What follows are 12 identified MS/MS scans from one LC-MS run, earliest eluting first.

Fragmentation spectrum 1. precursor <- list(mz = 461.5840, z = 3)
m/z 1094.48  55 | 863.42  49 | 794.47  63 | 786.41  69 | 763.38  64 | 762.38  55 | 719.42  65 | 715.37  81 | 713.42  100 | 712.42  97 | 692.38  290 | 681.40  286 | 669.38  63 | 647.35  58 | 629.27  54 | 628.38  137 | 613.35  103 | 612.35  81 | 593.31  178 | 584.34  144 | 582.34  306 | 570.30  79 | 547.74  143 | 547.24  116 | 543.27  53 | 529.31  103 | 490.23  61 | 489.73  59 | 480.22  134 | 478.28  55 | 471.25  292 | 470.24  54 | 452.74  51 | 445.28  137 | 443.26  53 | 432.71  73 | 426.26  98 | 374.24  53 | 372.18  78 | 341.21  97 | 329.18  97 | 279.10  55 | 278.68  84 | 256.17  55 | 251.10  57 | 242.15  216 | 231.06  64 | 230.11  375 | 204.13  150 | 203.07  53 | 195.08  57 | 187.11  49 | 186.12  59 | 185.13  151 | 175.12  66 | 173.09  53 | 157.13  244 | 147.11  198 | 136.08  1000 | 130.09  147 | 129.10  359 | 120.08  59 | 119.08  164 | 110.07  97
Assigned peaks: 157.13 a(2), 185.13 b(2), 529.31 y(4), 715.37 y(6), 786.41 y(7), 175.12 y(1), 647.35 y(12)-H2O²⁺, 543.27 y(10)²⁺
Best match: ALIANNAGEEPKR, probability 90%
Theoretical neutral mass: 1381.7314 Da
Precursor error: -0.9 ppm
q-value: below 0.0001
From protein: Esterase (pRL120604, Q1M3L0)
Observed mass: 1381.730 Da
Likely co-fragmented peptide: AGIVHAGIGK, 2+, precursor 461.78. Ions: 147.11 y(1), 204.13 y(2), 242.15 b(3), 374.24 y(4), 445.28 y(5), 478.28 b(5), 582.34 y(6), 681.40 y(7), 719.42 b(8)

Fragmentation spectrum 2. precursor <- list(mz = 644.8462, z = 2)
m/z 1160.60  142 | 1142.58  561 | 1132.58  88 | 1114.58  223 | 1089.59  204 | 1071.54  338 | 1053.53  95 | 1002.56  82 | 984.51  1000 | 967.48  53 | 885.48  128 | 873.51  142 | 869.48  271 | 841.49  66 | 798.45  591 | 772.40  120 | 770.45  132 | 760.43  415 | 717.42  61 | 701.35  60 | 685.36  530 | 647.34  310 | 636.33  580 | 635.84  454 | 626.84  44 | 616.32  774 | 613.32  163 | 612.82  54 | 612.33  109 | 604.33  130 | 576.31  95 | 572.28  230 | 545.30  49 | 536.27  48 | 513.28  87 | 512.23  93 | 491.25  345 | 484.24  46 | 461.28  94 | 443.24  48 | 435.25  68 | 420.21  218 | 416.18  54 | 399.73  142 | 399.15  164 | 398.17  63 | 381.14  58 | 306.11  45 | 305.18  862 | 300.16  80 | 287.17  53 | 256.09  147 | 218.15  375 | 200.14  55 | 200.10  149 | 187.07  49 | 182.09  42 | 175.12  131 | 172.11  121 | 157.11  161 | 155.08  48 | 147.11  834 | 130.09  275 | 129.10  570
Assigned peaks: 984.51 b(9), 305.18 y(3), 147.11 y(1), 798.45 b(7), 636.33 prec-NH3²⁺, 129.10 y(1)-H2O, 1142.58 b(11), 685.36 b(6), 635.84 prec-H2O²⁺, 218.15 y(2), 491.25 y(5), 1071.54 b(10), 130.09 y(1)-NH3, 869.48 b(8), 572.28 b(5), 1114.58 y(11)-H2O, 420.21 y(4), 200.10 int. QA, 399.73 b(7)²⁺, 770.45 a(7), 604.33 y(6), 172.11 int. QA-CO, 1053.53 b(10)-H2O, 1132.58 y(11), 300.16 int. IAD, 435.25 b(8)²⁺, 841.49 a(8), 717.42 y(7), 200.14 y(2)-H2O, 416.18 int. QASE, 967.48 b(9)-NH3, 287.17 y(3)-H2O, 187.07 int. AD, 443.24 b(4), 536.27 b(10)²⁺, 484.24 b(9)-NH3²⁺
Best match: RQASEIIADSAK, probability 99%
Theoretical neutral mass: 1287.6783 Da
Precursor error: -0.3 ppm
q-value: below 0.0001
Observed mass: 1287.678 Da
Likely co-fragmented peptide: GTM(ox)VLAEPDGRK, 2+, precursor 645.33. Ions: 306.11 b(3), 701.35 y(6), 772.40 y(7), 885.48 y(8)

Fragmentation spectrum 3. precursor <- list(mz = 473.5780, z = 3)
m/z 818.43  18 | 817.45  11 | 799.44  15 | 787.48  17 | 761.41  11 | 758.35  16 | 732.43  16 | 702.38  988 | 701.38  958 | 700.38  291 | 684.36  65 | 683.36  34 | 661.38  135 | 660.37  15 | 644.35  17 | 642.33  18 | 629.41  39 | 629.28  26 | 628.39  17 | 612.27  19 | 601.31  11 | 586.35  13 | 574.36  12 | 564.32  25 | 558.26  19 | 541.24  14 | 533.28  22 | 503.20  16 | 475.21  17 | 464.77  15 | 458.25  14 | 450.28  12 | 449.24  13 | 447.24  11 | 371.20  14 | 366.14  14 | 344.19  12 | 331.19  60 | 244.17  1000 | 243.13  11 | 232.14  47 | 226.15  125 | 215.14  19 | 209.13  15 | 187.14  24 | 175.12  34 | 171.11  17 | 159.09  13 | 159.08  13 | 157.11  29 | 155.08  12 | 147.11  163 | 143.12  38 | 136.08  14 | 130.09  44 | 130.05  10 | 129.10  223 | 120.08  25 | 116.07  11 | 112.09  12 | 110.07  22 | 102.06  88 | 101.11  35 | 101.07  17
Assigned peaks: 129.10 y(1)-H2O, 147.11 y(1), 661.38 y(5), 102.06 E immonium, 331.19 y(5)²⁺, 130.09 y(1)-NH3, 101.11 a(1), 564.32 y(4), 120.08 F immonium, 558.26 b(4), 101.07 Q immonium, 644.35 y(5)-NH3, 758.35 b(6), 541.24 b(4)-NH3, 159.09 W immonium, 112.09 R-NH3 immonium, 450.28 y(3)
Best match: KWDQAEPNFRK, probability 90%
Theoretical neutral mass: 1417.7102 Da
Precursor error: +1.4 ppm
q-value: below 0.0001
Observed mass: 1417.712 Da

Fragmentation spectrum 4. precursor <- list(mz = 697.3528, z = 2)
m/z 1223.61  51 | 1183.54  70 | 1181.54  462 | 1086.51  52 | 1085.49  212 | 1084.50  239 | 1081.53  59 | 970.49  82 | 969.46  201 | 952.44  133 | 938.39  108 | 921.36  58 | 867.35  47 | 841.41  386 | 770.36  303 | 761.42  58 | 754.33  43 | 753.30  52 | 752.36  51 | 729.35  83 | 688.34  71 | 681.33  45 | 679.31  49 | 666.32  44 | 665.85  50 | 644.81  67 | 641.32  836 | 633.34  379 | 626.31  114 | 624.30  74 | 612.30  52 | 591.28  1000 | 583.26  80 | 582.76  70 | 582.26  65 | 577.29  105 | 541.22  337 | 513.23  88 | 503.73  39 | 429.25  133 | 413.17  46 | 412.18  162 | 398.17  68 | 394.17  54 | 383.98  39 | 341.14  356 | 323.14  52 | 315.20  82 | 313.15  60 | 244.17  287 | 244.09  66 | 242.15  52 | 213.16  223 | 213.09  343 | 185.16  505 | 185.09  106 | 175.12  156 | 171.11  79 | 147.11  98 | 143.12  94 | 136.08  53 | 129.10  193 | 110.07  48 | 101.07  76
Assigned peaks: 591.28 y(11)²⁺, 641.32 y(6), 185.16 a(2), 1181.54 y(11), 841.41 y(8), 341.14 int. PDQ, 213.09 int. PD, 541.22 int. PDQAE, 770.36 y(7), 244.17 y(2), 1084.50 y(10), 213.16 b(2), 969.46 y(9), 129.10 y(1)-H2O, 412.18 int. PDQA, 952.44 y(9)-NH3, 429.25 y(4), 185.09 int. PD-CO, 147.11 y(1), 315.20 y(3), 583.26 y(11)-NH3²⁺ M+1, 101.07 Q immonium, 624.30 y(6)-NH3, 688.34 prec-H2O²⁺, 582.76 y(11)-NH3²⁺, 398.17 int. PDNA, 244.09 int. DQ, 752.36 y(7)-H2O
Best match: LVPDQAEPDNAPK, probability 99%
Theoretical neutral mass: 1392.6885 Da
Precursor error: +1.8 ppm
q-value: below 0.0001
Observed mass: 1392.691 Da

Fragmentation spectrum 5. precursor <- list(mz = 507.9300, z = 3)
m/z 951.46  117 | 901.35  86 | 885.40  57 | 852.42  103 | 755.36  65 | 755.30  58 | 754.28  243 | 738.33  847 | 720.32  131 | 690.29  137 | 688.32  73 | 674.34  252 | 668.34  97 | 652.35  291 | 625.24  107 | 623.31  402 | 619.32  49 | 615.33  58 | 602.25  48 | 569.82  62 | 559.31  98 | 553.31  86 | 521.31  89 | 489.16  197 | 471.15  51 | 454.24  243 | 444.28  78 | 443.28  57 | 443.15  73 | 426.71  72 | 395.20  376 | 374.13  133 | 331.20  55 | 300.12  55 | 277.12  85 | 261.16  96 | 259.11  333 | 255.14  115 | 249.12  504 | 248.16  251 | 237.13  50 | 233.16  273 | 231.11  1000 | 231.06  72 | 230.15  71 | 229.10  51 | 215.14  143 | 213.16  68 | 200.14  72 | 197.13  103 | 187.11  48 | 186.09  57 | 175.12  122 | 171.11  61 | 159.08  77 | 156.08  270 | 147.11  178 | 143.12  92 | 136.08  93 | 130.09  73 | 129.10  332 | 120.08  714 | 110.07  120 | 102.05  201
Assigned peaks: 738.33 y(7)-NH3, 652.35 b(6)-H2O, 156.08 y(1), 454.24 y(4), 102.05 a(1), 215.14 a(2), 110.07 H immonium, 951.46 b(9)-H2O, 255.14 y(2), 852.42 y(8), 668.34 y(6), 261.16 b(5)-H2O²⁺, 521.31 b(5)-H2O, 553.31 y(5), 426.71 y(8)²⁺, 755.36 y(7), 300.12 int. PSD, 237.13 y(2)-H2O
Best match: ELAKPMPSDVAQVH, probability 99%
Theoretical neutral mass: 1520.7657 Da
Precursor error: +1.6 ppm
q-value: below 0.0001
Observed mass: 1520.768 Da

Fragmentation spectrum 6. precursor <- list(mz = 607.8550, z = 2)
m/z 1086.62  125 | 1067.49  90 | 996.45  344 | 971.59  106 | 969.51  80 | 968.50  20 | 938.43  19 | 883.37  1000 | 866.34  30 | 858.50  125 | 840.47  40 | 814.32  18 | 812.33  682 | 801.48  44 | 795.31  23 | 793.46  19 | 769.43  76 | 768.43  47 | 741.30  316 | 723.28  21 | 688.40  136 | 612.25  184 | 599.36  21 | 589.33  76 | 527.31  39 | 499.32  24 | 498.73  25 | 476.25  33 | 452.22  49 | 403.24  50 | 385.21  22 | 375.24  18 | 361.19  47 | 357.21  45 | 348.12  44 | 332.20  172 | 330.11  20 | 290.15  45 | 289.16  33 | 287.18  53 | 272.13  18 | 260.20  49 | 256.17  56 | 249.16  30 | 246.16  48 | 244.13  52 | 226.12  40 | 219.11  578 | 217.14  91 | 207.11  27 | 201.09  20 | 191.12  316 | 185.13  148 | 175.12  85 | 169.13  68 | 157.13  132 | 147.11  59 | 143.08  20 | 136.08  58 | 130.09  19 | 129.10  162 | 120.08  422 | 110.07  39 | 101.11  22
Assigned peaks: 688.40 y(6), 858.50 y(8), 1086.62 y(10), 971.59 y(9), 175.12 y(1), 589.33 y(5), 244.13 b(2), 246.16 y(2), 357.21 b(3), 801.48 y(7), 226.12 b(2)-H2O, 527.31 b(5), 476.25 y(4), 499.32 a(5), 101.11 a(1)
Best match: KDLGIVLTEAR, probability 90%
Theoretical neutral mass: 1213.7030 Da
Precursor error: -6.2 ppm
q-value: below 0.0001
Observed mass: 1213.695 Da
Likely co-fragmented peptide: FAIAAEC(cam)YNR, 2+, precursor 607.79. Ions: 219.11 b(2), 289.16 y(2), 332.20 b(3), 403.24 b(4), 452.22 y(3), 612.25 y(4), 741.30 y(5), 812.33 y(6), 883.37 y(7), 996.45 y(8), 1067.49 y(9)

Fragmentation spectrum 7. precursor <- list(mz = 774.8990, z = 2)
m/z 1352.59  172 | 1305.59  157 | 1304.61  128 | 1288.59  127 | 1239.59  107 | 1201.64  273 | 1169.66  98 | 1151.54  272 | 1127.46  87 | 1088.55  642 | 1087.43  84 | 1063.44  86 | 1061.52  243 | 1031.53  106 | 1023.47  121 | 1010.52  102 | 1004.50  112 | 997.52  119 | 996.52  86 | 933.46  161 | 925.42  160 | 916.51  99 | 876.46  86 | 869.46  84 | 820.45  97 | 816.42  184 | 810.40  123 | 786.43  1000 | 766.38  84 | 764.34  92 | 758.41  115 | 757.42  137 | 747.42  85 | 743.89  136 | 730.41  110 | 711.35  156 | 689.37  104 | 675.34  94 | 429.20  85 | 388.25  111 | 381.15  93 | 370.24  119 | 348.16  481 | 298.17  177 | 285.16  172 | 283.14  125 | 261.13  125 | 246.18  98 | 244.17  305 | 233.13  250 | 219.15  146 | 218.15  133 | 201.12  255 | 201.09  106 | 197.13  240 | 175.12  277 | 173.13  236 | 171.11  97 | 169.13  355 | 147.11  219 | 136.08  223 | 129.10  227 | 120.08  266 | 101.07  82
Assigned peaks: 1088.55 y(11), 348.16 b(3), 1201.64 y(12), 201.12 b(2), 173.13 a(2), 129.10 y(1)-H2O, 147.11 y(1), 218.15 y(2), 370.24 y(4)-H2O, 388.25 y(4), 730.41 y(7), 1031.53 y(10), 916.51 y(9), 766.38 prec-NH3²⁺
Best match: TVM(ox)IGDSVNDIAVAK, probability 99%
Theoretical neutral mass: 1547.7865 Da
Precursor error: -2.0 ppm
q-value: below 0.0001
Observed mass: 1547.783 Da
Likely co-fragmented peptide: VFDQGAM(ox)PGPVNFR, 2+, precursor 775.87. Ions: 175.12 y(1), 689.37 y(6), 786.43 y(7), 933.46 y(8), 1061.52 y(10), 1304.61 y(12)

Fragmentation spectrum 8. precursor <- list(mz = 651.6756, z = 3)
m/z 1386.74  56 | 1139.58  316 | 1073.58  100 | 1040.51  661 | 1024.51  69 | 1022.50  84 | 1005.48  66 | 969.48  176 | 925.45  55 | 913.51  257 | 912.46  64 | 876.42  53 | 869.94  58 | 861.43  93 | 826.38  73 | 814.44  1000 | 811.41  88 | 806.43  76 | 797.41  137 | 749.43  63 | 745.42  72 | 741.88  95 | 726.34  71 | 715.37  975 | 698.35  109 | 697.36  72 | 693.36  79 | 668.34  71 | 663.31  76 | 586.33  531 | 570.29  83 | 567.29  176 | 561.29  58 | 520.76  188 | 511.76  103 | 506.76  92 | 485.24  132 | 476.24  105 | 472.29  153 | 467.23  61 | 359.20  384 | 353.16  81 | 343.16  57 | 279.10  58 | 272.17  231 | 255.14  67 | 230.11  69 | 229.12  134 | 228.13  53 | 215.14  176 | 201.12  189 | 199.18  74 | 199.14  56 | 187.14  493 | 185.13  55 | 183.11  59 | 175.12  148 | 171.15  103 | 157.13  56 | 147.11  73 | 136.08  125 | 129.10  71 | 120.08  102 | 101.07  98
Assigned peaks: 814.44 y(7), 715.37 y(6), 1040.51 b(11), 586.33 y(5), 187.14 a(2), 359.20 y(3), 1139.58 b(12), 913.51 y(8), 272.17 y(2), 201.12 int. LS, 520.76 b(11)²⁺, 215.14 b(2), 567.29 b(6), 969.48 b(10), 472.29 y(4), 175.12 y(1), 797.41 y(7)-NH3, 229.12 int. VE, 485.24 b(10)²⁺, 698.35 y(6)-NH3, 476.24 b(10)-H2O²⁺, 511.76 b(11)-H2O²⁺, 171.15 int. VV-CO, 120.08 F immonium, 861.43 y(17)-NH3²⁺, 811.41 b(8), 1022.50 b(11)-H2O, 570.29 b(12)²⁺, 353.16 int. GGHT, 697.36 y(6)-H2O, 230.11 int. TGA, 255.14 y(2)-NH3, 912.46 b(9), 183.11 int. LS-H2O, 561.29 b(12)-H2O²⁺, 869.94 y(17)²⁺, 343.16 int. VEN, 199.14 int. VV, 1386.74 y(13), 228.13 y(4)-NH3²⁺
Best match: TIGGHTPFTGAVVENLSPR, probability 99%
Theoretical neutral mass: 1952.0116 Da
Precursor error: -3.4 ppm
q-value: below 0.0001
Observed mass: 1952.005 Da

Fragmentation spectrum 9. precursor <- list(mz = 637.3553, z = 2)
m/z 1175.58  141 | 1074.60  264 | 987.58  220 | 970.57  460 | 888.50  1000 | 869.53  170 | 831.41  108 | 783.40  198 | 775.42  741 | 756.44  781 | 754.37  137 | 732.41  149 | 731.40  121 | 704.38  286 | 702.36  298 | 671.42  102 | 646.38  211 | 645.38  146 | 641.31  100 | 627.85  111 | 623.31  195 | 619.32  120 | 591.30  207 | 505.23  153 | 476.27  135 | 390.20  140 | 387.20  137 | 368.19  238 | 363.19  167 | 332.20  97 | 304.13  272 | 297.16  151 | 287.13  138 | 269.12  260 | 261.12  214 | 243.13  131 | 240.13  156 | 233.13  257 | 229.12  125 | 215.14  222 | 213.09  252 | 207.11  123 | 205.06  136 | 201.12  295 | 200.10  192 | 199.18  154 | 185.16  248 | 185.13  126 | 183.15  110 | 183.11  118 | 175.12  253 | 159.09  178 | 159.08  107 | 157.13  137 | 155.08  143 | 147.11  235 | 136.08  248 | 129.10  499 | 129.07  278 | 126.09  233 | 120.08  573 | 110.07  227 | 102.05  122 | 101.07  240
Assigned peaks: 888.50 y(8), 775.42 y(7), 129.10 y(1)-H2O, 704.38 y(6), 129.07 b(2), 1074.60 y(10), 269.12 b(4)-H2O, 101.07 a(2), 368.19 b(5)-H2O, 147.11 y(1), 591.30 y(5), 200.10 b(3), 363.19 y(3), 287.13 b(4), 476.27 y(4), 102.05 E immonium
Best match: GAASVLALDISEK, probability 99%
Theoretical neutral mass: 1272.6925 Da
Precursor error: +2.8 ppm
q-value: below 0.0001
Observed mass: 1272.696 Da

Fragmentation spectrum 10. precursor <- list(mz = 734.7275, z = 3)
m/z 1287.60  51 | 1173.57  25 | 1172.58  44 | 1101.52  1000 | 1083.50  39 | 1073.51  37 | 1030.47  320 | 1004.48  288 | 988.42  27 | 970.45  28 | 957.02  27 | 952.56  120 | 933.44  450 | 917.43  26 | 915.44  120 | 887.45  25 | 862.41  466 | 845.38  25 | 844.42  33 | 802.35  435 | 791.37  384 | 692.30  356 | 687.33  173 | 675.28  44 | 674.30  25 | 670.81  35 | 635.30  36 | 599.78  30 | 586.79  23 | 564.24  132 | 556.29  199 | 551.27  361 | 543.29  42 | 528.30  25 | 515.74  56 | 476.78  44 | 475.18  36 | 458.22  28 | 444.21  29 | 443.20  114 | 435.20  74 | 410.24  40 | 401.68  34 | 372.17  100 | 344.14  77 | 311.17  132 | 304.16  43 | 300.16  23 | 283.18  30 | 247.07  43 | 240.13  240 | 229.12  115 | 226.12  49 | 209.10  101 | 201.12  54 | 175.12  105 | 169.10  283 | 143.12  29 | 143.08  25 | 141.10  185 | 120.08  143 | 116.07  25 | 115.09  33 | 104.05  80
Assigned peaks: 120.08 F immonium, 952.56 y(9), 175.12 y(1), 104.05 M immonium, 476.78 y(9)²⁺, 304.16 y(2), 543.29 y(5), 115.09 a(2), 957.02 y(18)²⁺, 143.08 b(2)
Best match: AAFPQMTFVGTVPAIKPAAER, probability 90%
Theoretical neutral mass: 2201.1667 Da
Precursor error: -2.7 ppm
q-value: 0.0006
Observed mass: 2201.161 Da
Likely co-fragmented peptide: AHYALMDIDAPAAAVQEMER, 3+, precursor 734.68. Ions: 209.10 b(2), 372.17 b(3), 435.20 y(3), 443.20 b(4), 556.29 b(5), 564.24 y(4), 687.33 b(6), 692.30 y(5), 791.37 y(6), 802.35 b(7), 862.41 y(7), 915.44 b(8), 933.44 y(8), 1004.48 y(9), 1030.47 b(9), 1287.60 y(12)

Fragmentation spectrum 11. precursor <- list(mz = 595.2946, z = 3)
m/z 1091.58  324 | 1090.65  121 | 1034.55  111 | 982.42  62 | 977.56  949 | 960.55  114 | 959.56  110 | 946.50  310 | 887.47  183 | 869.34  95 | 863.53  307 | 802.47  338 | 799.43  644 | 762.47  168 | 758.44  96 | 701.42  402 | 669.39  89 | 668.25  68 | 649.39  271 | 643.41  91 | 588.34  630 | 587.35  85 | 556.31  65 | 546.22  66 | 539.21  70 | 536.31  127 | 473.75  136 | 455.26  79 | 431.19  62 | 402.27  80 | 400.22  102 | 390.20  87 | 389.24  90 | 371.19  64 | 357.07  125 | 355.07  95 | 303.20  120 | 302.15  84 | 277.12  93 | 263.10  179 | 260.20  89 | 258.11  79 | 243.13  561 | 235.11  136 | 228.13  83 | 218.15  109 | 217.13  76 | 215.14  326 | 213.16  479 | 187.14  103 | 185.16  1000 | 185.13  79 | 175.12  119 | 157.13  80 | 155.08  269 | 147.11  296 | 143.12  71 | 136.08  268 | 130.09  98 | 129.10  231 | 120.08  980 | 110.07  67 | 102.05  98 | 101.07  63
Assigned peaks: 120.08 F immonium, 588.34 y(6), 701.42 y(7), 802.47 y(8), 147.11 y(1), 129.10 y(1)-H2O, 263.10 b(2), 235.11 a(2), 218.15 y(2), 130.09 y(1)-NH3, 102.05 E immonium, 869.34 b(7), 402.27 y(4), 258.11 int. GEA, 539.21 b(4), 668.25 b(5), 982.42 b(8)
Best match: FDFEESNLTLGEAIAK, probability 99%
Theoretical neutral mass: 1782.8676 Da
Precursor error: -3.1 ppm
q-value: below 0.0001
Observed mass: 1782.862 Da
Likely co-fragmented peptide: VLNTLLFELK, 2+, precursor 595.36. Ions: 213.16 b(2), 260.20 y(2), 389.24 y(3), 536.31 y(4), 649.39 y(5), 762.47 y(6), 863.53 y(7), 977.56 y(8), 1090.65 y(9)

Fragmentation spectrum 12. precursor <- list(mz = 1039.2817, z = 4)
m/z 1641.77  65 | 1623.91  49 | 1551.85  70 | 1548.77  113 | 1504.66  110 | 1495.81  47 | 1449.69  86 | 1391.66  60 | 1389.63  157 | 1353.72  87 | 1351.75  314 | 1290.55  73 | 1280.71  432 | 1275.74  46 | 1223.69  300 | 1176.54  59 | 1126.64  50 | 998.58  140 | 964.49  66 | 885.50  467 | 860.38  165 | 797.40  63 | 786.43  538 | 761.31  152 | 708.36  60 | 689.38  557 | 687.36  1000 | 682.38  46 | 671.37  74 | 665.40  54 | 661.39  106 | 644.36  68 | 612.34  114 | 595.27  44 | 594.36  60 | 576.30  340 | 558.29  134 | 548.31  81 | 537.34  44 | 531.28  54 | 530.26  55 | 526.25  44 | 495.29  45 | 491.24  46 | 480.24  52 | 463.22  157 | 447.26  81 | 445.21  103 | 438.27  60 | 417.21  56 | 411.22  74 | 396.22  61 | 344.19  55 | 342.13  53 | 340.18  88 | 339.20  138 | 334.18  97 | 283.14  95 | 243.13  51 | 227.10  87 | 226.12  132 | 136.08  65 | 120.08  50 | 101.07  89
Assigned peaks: 687.36 y(6), 689.38 b(6), 885.50 y(8), 1280.71 y(12), 576.30 b(5), 1351.75 y(13), 1223.69 y(11), 463.22 b(4), 998.58 y(9), 339.20 int. PQL, 558.29 b(5)-H2O, 226.12 int. PQ, 612.34 y(11)²⁺, 1548.77 b(14), 661.39 a(6), 445.21 b(4)-H2O, 334.18 int. IGY, 283.14 int. GPQ, 101.07 Q immonium, 340.18 int. LPE, 227.10 int. PE, 1449.69 b(13), 447.26 int. IGYL, 548.31 a(5), 411.22 int. PEIA, 671.37 b(6)-H2O, 1551.85 y(15), 964.49 y(36)⁴⁺, 136.08 Y immonium, 396.22 int. GPQL, 438.27 int. PQLV, 344.19 y(6)²⁺, 342.13 int. DPE, 243.13 b(2), 120.08 F immonium, 1126.64 y(10), 491.24 y(4), 537.34 int. PQLVV
Best match: EIGYLLPEGSDFQVSTQNVDPEIASIAGPQLVVPVMNAR, probability 90%
Theoretical neutral mass: 4153.1042 Da
Precursor error: -1.6 ppm
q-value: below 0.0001
Observed mass: 4153.098 Da

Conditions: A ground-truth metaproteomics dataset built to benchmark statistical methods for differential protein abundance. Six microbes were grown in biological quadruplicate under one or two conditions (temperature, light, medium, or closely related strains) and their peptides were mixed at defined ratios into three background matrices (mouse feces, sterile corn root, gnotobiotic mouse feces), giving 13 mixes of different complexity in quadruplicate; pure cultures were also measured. The digest was prepared with trypsin. The spectra come from Orbitrap Exploris 480, and fragmentation was by HCD.